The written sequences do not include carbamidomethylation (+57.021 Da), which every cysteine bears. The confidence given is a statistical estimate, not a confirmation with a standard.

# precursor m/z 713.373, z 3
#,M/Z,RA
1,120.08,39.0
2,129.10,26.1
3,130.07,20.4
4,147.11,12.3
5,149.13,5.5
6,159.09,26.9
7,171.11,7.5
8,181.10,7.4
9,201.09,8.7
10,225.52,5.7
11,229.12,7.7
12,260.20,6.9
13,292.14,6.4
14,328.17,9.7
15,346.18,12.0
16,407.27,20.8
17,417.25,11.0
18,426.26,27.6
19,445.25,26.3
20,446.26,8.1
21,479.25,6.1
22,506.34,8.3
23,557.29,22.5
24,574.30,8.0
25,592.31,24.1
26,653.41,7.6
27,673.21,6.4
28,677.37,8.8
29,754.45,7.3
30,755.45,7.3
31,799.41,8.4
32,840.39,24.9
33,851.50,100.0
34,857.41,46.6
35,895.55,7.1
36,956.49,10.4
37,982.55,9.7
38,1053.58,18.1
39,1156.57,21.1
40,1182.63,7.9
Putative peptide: KVAEEWNVEAMPTFVFIK
Chance of being right: 99%
Calculated mass: 2137.0918 Da; Matched intensity: 84%; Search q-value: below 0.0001; Protein's organism: Solanum lycopersicum; Residues whose order the peaks leave open: K1-E5, W6-N7
Fragment annotation:
* 120.08 = immonium F
* 129.10 = y1-H2O
* 147.11 = y1
* 159.09 = immonium W
* 171.11 = internal VA
* 201.09 = internal AE
* 229.12 = internal VE
* 260.20 = y2
* 328.17 = internal PTF-H2O
* 346.18 = internal PTF
* 407.27 = y3
* 417.25 = y7-H2O^2+
* 426.26 = y7^2+
* 445.25 = internal PTFV
* 506.34 = y4
* 557.29 = b5
* 592.31 = internal PTFVF
* 653.41 = y5
* 754.45 = y6
* 840.39 = b7-NH3
* 851.50 = y7
* 857.41 = b7
* 956.49 = b8
* 982.55 = y8
* 1053.58 = y9
* 1156.57 = b10
* 1182.63 = y10

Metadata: Sample source (organism): Solanum lycopersicum. Sample conditions: strain: Micro-Tom; material: stamens from 10 mm floral buds. Digestion of the proteins employed trypsin. The peptides were measured on Q Exactive.